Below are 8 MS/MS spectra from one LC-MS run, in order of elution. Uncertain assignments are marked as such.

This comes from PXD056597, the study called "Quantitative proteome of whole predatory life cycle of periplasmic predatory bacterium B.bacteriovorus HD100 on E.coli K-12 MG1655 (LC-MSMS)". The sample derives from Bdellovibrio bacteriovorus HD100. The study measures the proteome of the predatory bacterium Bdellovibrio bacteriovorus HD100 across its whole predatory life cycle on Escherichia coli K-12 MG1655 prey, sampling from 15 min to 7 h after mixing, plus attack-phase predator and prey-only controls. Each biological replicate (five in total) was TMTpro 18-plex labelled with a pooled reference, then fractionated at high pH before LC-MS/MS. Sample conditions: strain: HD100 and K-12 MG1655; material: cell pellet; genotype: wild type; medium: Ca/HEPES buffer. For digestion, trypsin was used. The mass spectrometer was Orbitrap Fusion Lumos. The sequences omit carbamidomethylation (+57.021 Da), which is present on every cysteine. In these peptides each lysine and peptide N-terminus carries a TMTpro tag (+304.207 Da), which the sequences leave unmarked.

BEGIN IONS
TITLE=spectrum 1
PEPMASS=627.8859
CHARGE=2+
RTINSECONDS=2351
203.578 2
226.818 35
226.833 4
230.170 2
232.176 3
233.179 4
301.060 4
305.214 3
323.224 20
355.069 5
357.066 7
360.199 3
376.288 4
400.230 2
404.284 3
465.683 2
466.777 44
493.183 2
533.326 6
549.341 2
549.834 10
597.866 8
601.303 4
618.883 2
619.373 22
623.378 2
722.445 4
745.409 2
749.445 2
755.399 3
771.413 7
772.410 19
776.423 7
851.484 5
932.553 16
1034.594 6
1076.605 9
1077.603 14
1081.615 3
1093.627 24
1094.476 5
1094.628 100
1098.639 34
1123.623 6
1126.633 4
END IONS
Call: no peptide assigned

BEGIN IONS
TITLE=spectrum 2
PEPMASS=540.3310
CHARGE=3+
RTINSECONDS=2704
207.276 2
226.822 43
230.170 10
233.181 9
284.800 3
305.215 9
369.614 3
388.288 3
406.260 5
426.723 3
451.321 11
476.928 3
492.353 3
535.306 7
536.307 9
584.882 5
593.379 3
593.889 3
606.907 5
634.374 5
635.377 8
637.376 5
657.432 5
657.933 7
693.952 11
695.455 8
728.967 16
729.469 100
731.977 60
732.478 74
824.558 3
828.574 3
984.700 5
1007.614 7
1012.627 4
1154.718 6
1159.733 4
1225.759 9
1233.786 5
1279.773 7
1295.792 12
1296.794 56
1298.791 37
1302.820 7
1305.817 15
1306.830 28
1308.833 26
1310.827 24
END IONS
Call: not identified

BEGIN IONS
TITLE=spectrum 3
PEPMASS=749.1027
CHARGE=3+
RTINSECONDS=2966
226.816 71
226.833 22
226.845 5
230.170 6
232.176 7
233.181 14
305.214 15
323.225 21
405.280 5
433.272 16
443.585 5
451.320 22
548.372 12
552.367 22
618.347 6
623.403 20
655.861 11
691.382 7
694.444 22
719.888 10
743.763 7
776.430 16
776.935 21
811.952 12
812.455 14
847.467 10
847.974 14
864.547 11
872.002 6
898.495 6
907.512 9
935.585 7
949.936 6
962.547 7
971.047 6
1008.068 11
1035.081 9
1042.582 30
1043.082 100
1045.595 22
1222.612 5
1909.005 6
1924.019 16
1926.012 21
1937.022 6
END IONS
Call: QNDSEKALAQTK
Confidence in the match: 65%
Competing matches: QNDSEKALQATK (prob. 10%)
Two adjacent residues could be the other way round.
Assignments, taking the likeliest candidate:
451.320 → y1+
552.367 → y2+
864.547 → y5+
935.585 → y6+
433.272 → b1+
655.861 → b6++
691.382 → b7++
847.467 → b10++
405.280 → a1+
305.214 → intact tag
847.974 → b10++ iso1

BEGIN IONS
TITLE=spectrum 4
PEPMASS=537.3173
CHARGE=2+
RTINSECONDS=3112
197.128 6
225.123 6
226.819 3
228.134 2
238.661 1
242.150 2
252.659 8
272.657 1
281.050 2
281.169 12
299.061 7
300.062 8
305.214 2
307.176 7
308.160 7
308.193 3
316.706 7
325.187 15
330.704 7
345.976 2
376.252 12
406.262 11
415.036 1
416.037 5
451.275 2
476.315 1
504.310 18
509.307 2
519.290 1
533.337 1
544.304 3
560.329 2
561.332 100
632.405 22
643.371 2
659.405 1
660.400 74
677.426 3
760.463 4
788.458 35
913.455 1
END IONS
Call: no confident match

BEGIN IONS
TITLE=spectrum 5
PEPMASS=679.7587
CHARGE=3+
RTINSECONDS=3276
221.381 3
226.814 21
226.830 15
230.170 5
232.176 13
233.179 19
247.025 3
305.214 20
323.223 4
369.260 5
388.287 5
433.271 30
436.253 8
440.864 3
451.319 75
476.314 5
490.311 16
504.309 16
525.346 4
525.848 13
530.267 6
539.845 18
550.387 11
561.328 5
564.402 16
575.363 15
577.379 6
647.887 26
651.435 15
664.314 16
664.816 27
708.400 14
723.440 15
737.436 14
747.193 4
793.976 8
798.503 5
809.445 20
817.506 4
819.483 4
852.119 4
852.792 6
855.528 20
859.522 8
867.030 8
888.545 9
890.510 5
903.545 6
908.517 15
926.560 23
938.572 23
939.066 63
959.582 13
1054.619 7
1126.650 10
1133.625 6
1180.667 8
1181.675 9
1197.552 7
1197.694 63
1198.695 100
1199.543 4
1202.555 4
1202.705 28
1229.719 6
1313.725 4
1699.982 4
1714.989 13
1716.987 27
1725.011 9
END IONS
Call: no reliable match
A peptide near this m/z would explain some peaks: QAGFTVK, 2+, precursor 679.92. Ions: y1+ 451.319, b2+ 504.309, y2+ 550.387, b3+ 561.328, y3+ 651.435, b4+ 708.400, y4+ 798.503, b5+ 809.445, y5+ 855.528, b6+ 908.517, y6+ 926.560

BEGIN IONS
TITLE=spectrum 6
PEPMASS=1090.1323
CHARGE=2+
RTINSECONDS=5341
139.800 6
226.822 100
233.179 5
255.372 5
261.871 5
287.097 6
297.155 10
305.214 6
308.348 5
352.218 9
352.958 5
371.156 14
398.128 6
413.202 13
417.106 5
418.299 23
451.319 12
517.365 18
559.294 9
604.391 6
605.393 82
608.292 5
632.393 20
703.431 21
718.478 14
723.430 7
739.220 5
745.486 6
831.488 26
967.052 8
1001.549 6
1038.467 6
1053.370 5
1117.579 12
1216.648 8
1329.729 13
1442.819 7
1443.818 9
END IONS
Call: no peptide assigned
A peptide near this m/z would explain some peaks: IVDAQGNDVLIPGTDMPAQYFLPGK, 3+, precursor 1089.92. Ions: y1+ 451.319, b2+ 517.365, y3+ 605.393, b3+ 632.393, b4+ 703.431, y4+ 718.478, b5+ 831.488, b8+ 1117.579, b9+ 1216.648, b10+ 1329.729, b11+ 1442.819

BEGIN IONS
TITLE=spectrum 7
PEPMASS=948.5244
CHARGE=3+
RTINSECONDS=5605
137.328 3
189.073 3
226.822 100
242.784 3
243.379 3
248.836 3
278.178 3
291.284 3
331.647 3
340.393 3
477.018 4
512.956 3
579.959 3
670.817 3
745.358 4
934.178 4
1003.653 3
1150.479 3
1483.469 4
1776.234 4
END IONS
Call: not identified

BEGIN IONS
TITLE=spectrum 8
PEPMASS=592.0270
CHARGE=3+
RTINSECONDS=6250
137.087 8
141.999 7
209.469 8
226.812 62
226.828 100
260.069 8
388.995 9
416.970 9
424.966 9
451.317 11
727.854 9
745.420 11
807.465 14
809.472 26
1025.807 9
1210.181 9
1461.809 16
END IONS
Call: none found